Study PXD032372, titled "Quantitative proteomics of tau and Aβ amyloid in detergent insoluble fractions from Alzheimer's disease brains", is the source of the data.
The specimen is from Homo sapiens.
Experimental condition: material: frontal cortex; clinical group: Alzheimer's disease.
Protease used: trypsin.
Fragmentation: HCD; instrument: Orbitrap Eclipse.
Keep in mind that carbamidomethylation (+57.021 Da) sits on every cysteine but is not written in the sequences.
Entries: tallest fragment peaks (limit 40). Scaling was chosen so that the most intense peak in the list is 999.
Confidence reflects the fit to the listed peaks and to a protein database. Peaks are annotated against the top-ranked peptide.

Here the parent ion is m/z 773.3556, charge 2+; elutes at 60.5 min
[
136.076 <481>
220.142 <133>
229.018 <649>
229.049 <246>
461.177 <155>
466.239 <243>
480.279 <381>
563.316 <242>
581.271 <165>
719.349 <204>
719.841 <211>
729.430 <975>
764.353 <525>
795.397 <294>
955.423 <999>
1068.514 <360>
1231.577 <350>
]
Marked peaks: 466.24 is y3; 581.27 is y4; 795.40 is y6; 955.42 is y7; 1068.51 is y8; 1231.58 is y9; 764.35 is p-H2O^2; 136.08 is imm. Y
First choice: QGEYICTLDYQR
Estimated confidence: 0.99
Also possible: none
Chemical formula: C66H100N18O23S | Error: +2.4 ppm | Explained intensity: 52% | Backbone bonds with an ion: 6 of 11 | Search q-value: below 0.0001 | Residues the ladder does not order: Q1-E3, T7-L8, Y10-R12